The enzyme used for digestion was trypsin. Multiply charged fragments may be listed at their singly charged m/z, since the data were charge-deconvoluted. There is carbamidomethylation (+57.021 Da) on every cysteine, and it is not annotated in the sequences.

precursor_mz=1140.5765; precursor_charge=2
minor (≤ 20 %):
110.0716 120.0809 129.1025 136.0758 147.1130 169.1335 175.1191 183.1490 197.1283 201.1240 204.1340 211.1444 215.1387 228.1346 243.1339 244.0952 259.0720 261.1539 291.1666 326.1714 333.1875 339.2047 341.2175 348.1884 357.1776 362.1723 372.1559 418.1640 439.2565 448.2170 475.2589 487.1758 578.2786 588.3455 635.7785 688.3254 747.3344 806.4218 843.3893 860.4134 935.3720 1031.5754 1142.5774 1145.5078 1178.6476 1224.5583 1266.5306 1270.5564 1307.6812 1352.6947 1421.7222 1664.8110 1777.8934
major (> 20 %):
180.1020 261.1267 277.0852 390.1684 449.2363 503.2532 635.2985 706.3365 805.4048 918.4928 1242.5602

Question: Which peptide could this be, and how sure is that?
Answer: IM[Oxidation]ELINENEFLIVAGETGSGK
Match probability: 99%

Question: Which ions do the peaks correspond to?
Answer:
147.1130  y1
204.1340  y2
291.1666  y3
348.1884  y4
449.2363  y5
578.2786  y6
635.2985  y7
706.3365  y8
805.4048  y9
918.4928  y10
1031.5754  y11
1178.6476  y12
1307.6812  y13
1421.7222  y14
1664.8110  y16
1777.8934  y17
261.1267  b2
390.1684  b3
503.2532  b4
129.1025  y1-H2O
688.3254  y8-H2O
197.1283  b2-CH4SO
326.1714  b3-CH4SO
372.1559  b3-H2O
439.2565  b4-CH4SO
362.1723  a3
475.2589  a4
215.1387  internal-EL-CO
228.1346  internal-IN
243.1339  internal-EL
244.0952  internal-NE
277.0852  internal-M[Oxidation]E
341.2175  internal-LIN
357.1776  internal-INE
487.1758  internal-NENE
120.0809  imm. F

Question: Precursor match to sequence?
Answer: The mass error is +1.3 ppm, as the calculated m/z is 1140.5750.

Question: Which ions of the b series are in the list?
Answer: b2, b3 and b4.

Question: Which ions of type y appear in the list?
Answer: y1, y2, y3, y4, y5, y6, y7, y8, y9, y10, y11, y12, y13, y14, y16 and y17.